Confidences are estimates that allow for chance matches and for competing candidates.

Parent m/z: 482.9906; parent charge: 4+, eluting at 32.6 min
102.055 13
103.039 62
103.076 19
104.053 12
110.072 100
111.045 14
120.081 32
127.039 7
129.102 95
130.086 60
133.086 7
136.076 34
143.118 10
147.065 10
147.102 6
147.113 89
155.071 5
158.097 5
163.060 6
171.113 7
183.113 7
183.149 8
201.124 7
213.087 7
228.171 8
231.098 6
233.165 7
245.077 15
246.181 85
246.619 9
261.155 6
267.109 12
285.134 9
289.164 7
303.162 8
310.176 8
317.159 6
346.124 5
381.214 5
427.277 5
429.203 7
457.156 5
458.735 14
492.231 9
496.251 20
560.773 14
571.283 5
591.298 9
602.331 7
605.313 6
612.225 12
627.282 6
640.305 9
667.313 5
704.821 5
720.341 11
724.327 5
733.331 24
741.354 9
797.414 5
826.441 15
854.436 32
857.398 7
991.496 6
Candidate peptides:
#1 (+57.02)-LGLMRDDTLHETEDVK | outside chance
Peak assignments: 147.113 [y1+]; 246.181 [y2+]; 591.298 [y5+]; 720.341 [y6+]; 857.398 [y7+]; 429.203 [y7++]; 171.113 [b1+]; 129.102 [y1-H2O+]; 130.086 [y1-NH3+]; 228.171 [y2-H2O+]; 143.118 [a1+]; 346.124 [internal-TED]; 102.055 [Imm-E]; 104.053 [Imm-M]; 110.072 [Imm-H]

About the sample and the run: Organism(s): Mus musculus. Recorded for this sample: fraction: SAX fraction pH 3. Digestion protease: trypsin. Tandem mass spectra were obtained by HCD.